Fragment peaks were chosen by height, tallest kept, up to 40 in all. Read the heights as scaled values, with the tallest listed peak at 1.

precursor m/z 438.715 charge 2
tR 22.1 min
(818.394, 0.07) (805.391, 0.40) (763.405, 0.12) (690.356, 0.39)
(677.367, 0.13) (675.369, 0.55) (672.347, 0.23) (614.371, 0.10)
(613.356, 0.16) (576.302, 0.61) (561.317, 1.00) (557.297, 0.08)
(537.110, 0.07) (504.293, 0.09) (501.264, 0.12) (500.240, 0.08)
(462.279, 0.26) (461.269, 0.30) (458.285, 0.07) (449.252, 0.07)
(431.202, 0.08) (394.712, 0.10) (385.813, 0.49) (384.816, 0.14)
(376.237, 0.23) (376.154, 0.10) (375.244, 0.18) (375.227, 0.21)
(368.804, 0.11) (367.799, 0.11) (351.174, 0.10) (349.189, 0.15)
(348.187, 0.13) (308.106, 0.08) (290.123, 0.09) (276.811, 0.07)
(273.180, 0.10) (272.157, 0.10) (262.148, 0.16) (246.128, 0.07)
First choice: ADEWLSR, 0.98
Mods: none
Theoretical neutral mass: 875.4137 Da
Intensity explained: 29%
Cleavages seen: 4 of 6
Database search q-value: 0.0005
Order taken from the database: W4-L5, S6-R7
Labelled peaks: y4+ (561.32), y6+ (805.39), y5+ (690.36), y5-H2O+ (672.35), y2+ (262.15), y4-H2O++ (272.16)

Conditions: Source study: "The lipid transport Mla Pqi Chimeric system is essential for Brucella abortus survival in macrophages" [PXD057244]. Species sampled: Brucella abortus. Experimental condition: material: cell lysate; extract: Strep-tag affinity pull-down of MpcA (MagStrep XT beads). Proteins were cut into peptides with trypsin. Instrument of acquisition: timsTOF Pro.